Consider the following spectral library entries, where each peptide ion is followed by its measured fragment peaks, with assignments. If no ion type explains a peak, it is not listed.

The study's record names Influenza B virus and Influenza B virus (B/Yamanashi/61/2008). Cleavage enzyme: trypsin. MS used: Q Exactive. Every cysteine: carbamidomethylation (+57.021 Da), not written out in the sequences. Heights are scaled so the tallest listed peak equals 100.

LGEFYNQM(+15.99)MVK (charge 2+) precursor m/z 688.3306
1. 102.056  53 (imm(E))
2. 120.082  68 (imm(F))
3. 129.103  21 (y(1)-H2O)
4. 130.087  28 (y(1)-NH3)
5. 136.077  61 (imm(Y))
6. 143.118  27 (a(2))
7. 147.114  53 (y(1))
8. 159.077  10 (int. GE-CO)
9. 171.114  100 (b(2))
10. 187.072  38 (int. GE)
11. 231.115  25 (int. MV)
12. 243.110  11 (int. NQ)
13. 246.182  16 (y(2))
14. 249.124  24 (int. EF-CO)
15. 272.162  16 (a(3))
16. 277.119  20 (int. EF)
17. 278.115  9 (int. YN)
18. 283.146  16 (int. FY-CO)
19. 300.157  78 (b(3))
20. 311.140  9 (int. FY)
21. 334.141  30 (int. GEF)
22. 377.223  21 (y(3))
23. 390.146  12 (int. NQM(+15.99))
24. 406.172  8 (int. YNQ)
25. 524.259  24 (y(4))
26. 588.322  8 (y(5)-CH4SO)
27. 635.292  11 (y(5)-NH3)
28. 652.320  16 (y(5))
29. 702.365  36 (y(6)-CH4SO)
30. 766.362  53 (y(6))
31. 865.426  40 (y(7)-CH4SO)
32. 929.429  53 (y(7))
33. 1012.496  29 (y(8)-CH4SO)
34. 1076.498  37 (y(8))
35. 1262.566  20 (y(10))
Reliability: highly likely, 90%
Next best: LGEFYNQMM(+15.99)VK	less likely, 5%